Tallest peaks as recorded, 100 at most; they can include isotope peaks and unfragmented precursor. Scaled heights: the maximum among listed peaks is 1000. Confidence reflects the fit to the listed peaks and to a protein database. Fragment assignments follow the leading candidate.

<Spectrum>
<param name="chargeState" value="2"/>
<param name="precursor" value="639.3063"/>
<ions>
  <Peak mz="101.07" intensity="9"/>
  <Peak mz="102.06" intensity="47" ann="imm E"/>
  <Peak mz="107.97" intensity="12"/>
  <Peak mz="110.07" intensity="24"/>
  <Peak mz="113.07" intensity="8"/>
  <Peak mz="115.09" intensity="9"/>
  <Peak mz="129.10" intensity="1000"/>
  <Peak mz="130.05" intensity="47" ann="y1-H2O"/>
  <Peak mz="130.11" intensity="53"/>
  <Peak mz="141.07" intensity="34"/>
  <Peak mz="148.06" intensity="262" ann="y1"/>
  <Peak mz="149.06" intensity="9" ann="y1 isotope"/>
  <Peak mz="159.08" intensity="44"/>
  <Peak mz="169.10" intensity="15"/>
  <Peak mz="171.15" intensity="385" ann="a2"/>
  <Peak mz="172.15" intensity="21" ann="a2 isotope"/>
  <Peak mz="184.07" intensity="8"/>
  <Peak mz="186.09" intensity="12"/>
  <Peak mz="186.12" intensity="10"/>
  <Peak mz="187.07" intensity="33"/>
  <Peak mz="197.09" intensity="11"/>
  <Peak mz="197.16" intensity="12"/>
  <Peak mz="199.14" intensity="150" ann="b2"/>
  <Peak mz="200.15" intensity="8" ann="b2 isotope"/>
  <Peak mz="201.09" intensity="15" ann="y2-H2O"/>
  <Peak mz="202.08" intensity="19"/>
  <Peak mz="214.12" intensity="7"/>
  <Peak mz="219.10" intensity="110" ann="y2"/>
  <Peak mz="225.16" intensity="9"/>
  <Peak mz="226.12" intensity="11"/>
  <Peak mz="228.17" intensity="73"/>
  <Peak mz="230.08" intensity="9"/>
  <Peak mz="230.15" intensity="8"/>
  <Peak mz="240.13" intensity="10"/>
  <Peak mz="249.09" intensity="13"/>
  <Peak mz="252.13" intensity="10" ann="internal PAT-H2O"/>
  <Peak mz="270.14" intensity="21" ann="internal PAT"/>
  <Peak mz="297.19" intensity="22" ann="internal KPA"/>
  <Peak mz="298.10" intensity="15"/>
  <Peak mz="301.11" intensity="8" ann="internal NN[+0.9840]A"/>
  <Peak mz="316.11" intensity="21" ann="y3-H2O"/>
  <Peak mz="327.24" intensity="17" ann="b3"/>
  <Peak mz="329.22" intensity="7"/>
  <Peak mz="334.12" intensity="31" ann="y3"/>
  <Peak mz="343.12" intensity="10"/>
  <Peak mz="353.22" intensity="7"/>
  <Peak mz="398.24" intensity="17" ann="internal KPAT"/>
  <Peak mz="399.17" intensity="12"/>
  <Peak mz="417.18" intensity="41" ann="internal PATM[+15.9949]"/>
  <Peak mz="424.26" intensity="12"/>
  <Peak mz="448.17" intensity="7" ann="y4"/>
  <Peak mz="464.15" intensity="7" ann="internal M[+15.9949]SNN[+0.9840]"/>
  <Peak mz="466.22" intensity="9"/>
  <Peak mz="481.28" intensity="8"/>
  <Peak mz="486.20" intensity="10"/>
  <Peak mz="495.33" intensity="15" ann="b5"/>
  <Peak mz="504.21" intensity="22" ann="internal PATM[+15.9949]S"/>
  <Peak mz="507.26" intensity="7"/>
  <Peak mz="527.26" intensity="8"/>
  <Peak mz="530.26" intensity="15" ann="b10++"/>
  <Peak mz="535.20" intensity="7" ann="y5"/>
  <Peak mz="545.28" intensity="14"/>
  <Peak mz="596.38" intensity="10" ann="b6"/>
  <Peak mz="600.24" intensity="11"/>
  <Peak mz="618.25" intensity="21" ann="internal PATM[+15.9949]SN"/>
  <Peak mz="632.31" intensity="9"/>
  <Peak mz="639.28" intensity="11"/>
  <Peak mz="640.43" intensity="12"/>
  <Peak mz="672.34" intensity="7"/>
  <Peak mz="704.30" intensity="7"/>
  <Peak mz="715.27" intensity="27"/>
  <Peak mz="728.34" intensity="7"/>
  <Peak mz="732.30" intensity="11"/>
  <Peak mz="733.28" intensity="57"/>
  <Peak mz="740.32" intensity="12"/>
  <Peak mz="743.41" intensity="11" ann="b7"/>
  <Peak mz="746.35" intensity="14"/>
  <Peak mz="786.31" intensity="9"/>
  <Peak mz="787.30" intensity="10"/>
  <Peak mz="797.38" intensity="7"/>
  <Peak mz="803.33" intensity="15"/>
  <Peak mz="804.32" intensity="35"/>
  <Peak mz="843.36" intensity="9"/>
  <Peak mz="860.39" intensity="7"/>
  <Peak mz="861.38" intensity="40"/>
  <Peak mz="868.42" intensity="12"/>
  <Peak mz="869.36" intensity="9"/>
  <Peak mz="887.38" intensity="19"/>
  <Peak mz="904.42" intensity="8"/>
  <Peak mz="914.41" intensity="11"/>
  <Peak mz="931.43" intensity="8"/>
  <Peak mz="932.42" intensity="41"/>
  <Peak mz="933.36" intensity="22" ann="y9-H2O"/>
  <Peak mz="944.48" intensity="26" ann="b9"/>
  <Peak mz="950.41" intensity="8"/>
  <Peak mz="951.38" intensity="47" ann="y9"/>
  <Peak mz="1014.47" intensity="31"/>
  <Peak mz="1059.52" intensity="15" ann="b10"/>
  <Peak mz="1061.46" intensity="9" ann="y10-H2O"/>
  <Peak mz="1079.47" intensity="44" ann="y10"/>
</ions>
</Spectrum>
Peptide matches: {"VVKPATM[+15.9949]SNN[+0.9840]AE": 0.98}
Mods: oxidation on M7 and deamidation on N10
Elemental formula: C52H88N14O21S
Mass error: +0.9 ppm
Explained intensity: 43%
Protein's organism: Staphylococcus aureus
Residues whose order the peaks leave open: P4-A5

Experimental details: Species sampled: Homo sapiens. The sample: strain: HEK 293T cells (expression host); material: purified recombinant Sgk3 protein; extract: GluC digest. The protease here was Glu-C. Spectra were acquired on Q Exactive. Multiply charged fragments may be listed at their singly charged m/z, since the data were charge-deconvoluted.